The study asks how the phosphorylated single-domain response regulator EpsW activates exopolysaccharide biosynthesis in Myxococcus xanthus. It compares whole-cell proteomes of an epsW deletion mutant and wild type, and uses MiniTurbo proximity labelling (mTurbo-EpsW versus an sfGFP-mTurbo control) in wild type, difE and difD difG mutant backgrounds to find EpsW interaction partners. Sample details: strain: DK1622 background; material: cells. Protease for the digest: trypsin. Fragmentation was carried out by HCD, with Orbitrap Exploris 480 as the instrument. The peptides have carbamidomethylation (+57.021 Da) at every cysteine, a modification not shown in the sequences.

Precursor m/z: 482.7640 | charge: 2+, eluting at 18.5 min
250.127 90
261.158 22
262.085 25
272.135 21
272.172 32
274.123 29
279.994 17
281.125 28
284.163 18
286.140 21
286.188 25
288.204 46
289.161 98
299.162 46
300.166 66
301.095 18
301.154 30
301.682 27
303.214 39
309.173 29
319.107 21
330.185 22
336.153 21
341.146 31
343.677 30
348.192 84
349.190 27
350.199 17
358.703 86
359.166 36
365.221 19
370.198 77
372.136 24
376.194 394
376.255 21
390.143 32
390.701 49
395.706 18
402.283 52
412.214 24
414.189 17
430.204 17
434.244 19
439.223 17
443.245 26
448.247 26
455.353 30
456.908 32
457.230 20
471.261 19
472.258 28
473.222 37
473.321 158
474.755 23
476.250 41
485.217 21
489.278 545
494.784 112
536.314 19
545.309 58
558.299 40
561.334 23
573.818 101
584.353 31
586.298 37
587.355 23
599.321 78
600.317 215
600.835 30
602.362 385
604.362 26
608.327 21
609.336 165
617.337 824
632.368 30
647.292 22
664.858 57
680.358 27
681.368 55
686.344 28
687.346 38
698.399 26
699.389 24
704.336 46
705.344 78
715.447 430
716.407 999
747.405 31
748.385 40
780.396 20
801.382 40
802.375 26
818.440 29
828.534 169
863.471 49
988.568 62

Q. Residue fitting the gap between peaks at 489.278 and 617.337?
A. Gap of 128.059 observed, consistent with residue mass 128.059 for glutamine (Q).

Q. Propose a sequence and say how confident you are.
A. TFVQLSGGR (confident, 99%)

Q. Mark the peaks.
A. 272.135 [y3-NH3], 289.161 [y3], 300.166 [y6-H2O++], 309.173 [y6++], 330.185 [b3-H2O], 348.192 [b3], 358.703 [y7++], 359.166 [y4-NH3], 376.194 [y4], 471.261 [y5-H2O], 472.258 [y5-NH3], 476.250 [b4], 489.278 [y5], 599.321 [y6-H2O], 600.317 [y6-NH3], 617.337 [y6], 698.399 [y7-H2O], 716.407 [y7], 863.471 [y8]